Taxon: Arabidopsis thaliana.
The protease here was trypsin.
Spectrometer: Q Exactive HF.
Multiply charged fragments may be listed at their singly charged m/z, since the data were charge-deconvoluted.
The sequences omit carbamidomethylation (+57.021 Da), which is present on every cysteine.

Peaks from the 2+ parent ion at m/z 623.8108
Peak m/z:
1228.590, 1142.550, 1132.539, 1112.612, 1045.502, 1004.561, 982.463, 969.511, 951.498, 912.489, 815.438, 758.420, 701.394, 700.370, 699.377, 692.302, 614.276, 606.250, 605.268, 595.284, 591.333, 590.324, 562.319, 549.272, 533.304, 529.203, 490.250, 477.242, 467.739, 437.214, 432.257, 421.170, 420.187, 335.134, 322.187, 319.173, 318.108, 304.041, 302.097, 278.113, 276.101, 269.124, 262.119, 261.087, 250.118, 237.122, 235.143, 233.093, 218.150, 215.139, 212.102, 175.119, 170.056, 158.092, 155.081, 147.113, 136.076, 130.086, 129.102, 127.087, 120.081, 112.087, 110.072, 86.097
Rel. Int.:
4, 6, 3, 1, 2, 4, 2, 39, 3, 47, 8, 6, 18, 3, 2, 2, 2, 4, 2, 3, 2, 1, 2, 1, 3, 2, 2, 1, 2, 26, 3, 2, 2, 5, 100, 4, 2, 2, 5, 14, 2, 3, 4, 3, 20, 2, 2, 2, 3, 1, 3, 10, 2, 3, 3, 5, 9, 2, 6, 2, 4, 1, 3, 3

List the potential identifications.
{"NYGPGGPATISGR": "confident"}

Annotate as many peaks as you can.
imm L/I at 86.10, imm R-NH3 at 112.09, internal-GP-CO at 127.09, imm Y at 136.08, internal-GP at 155.08, y1-NH3 at 158.09, y1 at 175.12, internal-GPG at 212.10, internal-TI at 215.14, a2 at 250.12, b2-NH3 at 261.09, internal-GPGG at 269.12, b2 at 278.11, b3-NH3 at 318.11, y3 at 319.17, b3 at 335.13, y4 at 432.26, b6-NH3 at 529.20, y5 at 533.30, y7 at 701.39, y8 at 758.42, y9 at 815.44, y10 at 912.49, y11-H2O at 951.50, y11 at 969.51

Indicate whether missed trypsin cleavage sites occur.
No missed sites.

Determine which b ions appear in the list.
b2 and b3.